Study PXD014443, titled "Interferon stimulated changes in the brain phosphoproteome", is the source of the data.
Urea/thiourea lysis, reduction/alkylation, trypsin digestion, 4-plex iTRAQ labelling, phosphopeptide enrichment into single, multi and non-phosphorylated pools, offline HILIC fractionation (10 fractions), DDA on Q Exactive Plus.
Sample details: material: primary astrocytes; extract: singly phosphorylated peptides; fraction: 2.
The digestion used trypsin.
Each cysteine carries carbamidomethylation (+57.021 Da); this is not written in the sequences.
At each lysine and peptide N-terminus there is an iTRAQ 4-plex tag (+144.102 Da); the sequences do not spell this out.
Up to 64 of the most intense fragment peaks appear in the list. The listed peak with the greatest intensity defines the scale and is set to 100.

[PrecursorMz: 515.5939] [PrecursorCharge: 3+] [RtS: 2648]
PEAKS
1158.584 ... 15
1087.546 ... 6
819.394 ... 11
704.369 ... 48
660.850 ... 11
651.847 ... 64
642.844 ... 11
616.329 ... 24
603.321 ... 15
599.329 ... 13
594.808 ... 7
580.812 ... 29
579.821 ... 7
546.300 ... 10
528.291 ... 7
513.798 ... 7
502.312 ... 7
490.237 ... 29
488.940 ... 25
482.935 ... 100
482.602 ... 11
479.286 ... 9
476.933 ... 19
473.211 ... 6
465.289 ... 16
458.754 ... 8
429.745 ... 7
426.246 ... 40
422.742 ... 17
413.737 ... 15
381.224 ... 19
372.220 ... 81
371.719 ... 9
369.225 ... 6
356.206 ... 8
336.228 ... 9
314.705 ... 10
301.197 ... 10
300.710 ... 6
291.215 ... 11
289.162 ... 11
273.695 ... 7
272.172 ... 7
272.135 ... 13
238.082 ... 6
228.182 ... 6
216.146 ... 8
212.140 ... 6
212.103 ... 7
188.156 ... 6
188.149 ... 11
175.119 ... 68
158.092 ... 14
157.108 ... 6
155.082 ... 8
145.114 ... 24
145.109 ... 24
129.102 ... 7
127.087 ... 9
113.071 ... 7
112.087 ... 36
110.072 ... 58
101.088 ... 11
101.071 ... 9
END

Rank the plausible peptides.
AAS[+79.9663]KDTISNNR (near certain)

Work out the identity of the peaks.
175.119: y1 | 289.162: y2 | 490.237: y4 | 603.321: y5 | 704.369: y6 | 819.394: y7 | 546.300: y8 2+ | 216.146: b1 | 157.108: y1-H2O | 158.092: y1-NH3 | 272.135: y2-NH3 | 473.211: y4-NH3 | 580.812: y9-H3PO4 2+ | 616.329: y10-H3PO4 2+ | 356.206: b3-H3PO4 | 314.705: b4-H3PO4 2+ | 372.220: b5-H3PO4 2+ | 422.742: b6-H3PO4 2+ | 479.286: b7-H3PO4 2+ | 579.821: b9-H3PO4 2+ | 188.149: a1 | 482.935: parent-H3PO4 3+ | 112.087: Imm-R-NH3 | 145.109: cleaved tag

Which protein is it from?
E3 ubiquitin-protein ligase TRIP12 (Trip12, G5E870), residues 1109 to 1119.

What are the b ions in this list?
b1.

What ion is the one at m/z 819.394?
m/z 819.394 is assigned as y7, that is, the last 7 residues (DTISNNR), charge 1+.

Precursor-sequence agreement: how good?
The calculated m/z comes out at 515.5939, for an error of 0.0 ppm.